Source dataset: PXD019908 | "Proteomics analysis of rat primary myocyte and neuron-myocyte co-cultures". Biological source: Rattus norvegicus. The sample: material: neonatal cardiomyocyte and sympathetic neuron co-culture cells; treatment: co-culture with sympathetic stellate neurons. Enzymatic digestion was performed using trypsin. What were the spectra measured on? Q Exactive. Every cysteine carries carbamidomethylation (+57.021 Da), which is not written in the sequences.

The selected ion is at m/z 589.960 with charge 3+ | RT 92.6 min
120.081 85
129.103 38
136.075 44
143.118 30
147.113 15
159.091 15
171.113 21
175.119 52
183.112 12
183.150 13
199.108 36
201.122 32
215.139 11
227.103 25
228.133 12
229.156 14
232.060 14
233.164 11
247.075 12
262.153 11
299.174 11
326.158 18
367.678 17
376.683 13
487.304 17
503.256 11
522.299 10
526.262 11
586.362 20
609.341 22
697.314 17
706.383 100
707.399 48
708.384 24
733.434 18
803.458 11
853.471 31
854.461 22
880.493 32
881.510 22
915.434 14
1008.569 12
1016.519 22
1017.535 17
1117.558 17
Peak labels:
175.119 → y1
262.153 → y2
522.299 → y4
609.341 → y5
706.383 → y6
853.471 → y7
1016.519 → y8
1117.558 → y9
227.103 → b2
326.158 → b6²⁺
376.683 → b7²⁺
915.434 → b8
697.314 → b12²⁺
367.678 → b7-H2O²⁺
199.108 → a2
183.112 → internal SL-H2O
201.122 → internal SL
120.081 → imm. F
136.075 → imm. Y
Best match: PESSLHTYFPSFLSR - very strong, 99%
Modified residues: none | Monoisotopic mass: 1766.8628 Da | Intensity explained: 55% | Bonds covered: 10 of 14 | Protein match: Transmembrane protein 214 (Tmem214, A1L1L2) | Residues the ladder does not order: P1-E2, S3-H6